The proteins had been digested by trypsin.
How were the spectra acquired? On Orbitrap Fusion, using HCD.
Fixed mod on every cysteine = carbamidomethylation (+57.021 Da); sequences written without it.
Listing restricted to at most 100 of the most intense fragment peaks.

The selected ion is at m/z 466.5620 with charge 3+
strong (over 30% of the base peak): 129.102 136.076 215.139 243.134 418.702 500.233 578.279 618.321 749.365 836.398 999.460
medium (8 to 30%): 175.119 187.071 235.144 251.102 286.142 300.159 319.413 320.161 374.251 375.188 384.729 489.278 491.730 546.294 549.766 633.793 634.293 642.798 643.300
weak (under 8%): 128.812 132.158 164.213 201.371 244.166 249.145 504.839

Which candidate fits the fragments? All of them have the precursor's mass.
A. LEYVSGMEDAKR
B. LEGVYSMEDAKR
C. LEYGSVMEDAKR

LEGVYSMEDAKR, candidate B.

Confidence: 99%
Peak assignments: 836.398 [y7] | 215.139 [a2] | 136.076 [imm(Y)] | 999.460 [y8] | 500.233 [y8++] | 618.321 [y5] | 578.279 [y10++] | 749.365 [y6] | 243.134 [b2] | 418.702 [y7++] | 489.278 [y4] | 634.293 [y11-NH3++] | 643.300 [y11++ isotope] | 633.793 [y11-H2O++] | 549.766 [y9++] | 642.798 [y11++] | 175.119 [y1] | 286.142 [internal EGV] | 375.188 [y6++] | 187.071 [internal EG] | 300.159 [b3] | 374.251 [y3] | 251.102 [internal YS] | 320.161 [internal GVY]